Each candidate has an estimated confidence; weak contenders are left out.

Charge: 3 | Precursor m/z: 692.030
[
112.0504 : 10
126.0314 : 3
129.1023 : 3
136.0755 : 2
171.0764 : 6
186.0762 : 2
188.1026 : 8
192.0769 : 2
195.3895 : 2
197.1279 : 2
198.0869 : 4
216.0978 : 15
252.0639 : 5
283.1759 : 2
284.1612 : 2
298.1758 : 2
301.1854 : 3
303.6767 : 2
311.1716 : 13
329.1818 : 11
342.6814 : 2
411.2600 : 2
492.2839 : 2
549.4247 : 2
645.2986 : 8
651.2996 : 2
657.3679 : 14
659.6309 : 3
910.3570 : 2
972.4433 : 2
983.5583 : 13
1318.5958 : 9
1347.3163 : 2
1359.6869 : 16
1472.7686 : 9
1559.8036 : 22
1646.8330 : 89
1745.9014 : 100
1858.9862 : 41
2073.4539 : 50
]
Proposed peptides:
1. NTIVSSLSSSDPTKPSLGQR (probable, 90%)
Modified residues: none | Formula: C86H148N26O33 | Taxon: Exaiptasia diaphana | Stretches of unproven order: N1-T2, S8-D11, P12-K14, P15-R20
Explained peaks:
[
112.0504 : 10 (?)
126.0314 : 3 (?)
129.1023 : 3 (?)
136.0755 : 2 (?)
171.0764 : 6 (?)
186.0762 : 2 (?)
188.1026 : 8 (a2)
192.0769 : 2 (?)
195.3895 : 2 (?)
197.1279 : 2 (?)
198.0869 : 4 (b2-H2O)
216.0978 : 15 (b2)
252.0639 : 5 (?)
283.1759 : 2 (?)
284.1612 : 2 (?)
298.1758 : 2 (int PSL)
301.1854 : 3 (a3)
303.6767 : 2 (?)
311.1716 : 13 (b3-H2O)
329.1818 : 11 (b3)
342.6814 : 2 (?)
411.2600 : 2 (?)
492.2839 : 2 (y9^2+)
549.4247 : 2 (?)
645.2986 : 8 (?)
651.2996 : 2 (?)
657.3679 : 14 (y6)
659.6309 : 3 (?)
910.3570 : 2 (?)
972.4433 : 2 (?)
983.5583 : 13 (y9)
1318.5958 : 9 (?)
1347.3163 : 2 (?)
1359.6869 : 16 (y13)
1472.7686 : 9 (y14)
1559.8036 : 22 (y15)
1646.8330 : 89 (y16)
1745.9014 : 100 (y17)
1858.9862 : 41 (y18)
2073.4539 : 50 (?)
]

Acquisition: Organism of origin: Exaiptasia diaphana. Digest: trypsin. Where isotope peaks gave a fragment's charge, it was converted to its singly charged m/z.